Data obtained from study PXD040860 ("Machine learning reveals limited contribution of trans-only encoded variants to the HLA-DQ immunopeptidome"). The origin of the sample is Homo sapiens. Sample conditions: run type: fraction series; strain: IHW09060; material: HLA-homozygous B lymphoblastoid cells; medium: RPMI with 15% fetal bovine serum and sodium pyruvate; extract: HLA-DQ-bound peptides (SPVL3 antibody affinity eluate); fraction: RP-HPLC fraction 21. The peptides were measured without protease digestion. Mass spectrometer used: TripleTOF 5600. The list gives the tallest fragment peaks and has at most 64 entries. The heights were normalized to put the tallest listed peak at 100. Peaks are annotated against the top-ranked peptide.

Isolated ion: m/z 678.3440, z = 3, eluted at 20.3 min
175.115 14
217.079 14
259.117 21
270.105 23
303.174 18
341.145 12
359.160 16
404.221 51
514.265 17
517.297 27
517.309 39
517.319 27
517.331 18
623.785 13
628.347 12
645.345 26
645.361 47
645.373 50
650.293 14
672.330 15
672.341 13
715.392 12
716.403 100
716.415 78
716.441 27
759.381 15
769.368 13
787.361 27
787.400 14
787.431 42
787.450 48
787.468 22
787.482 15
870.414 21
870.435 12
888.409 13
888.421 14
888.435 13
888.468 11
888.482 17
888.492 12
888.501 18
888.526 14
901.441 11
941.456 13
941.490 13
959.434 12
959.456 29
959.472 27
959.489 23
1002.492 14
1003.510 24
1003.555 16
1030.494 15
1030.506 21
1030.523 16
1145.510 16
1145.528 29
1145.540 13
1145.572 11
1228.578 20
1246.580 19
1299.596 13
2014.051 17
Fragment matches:
y1 +R 175.115
y2 +Q 303.174
y3 +T 404.221
y4 +I 517.309
y5 +Q 645.373
y6 +A 716.403
y7 +A 787.450
y8 +T 888.492
y9 +D 1003.510
y11 +AA 1145.572
b4 514.265
b6 +SW 787.361
b7 +T 888.421
b8 +A 959.456
b9 +A 1030.494
b10 +D 1145.528
b11 +T 1246.580
b11^2 623.785
y5-17 628.347
b6-18 769.368
b7-18 870.414
b8-18 941.456
b11-18 1228.578
b12-18 1299.596
b12-18^2 650.293
a2 217.079
a6 759.381
a9 1002.492
parent-18^3 672.341
TAAD internal 359.160
Assignment: EDLRSWTAADTAAQITQR
Certainty: confident, 99%
Modifications: none | Mass error: +6.3 ppm | Matched intensity: 50% | Bond coverage: 13 of 17 | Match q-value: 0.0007 | Precursor neutral mass: 2032.010 Da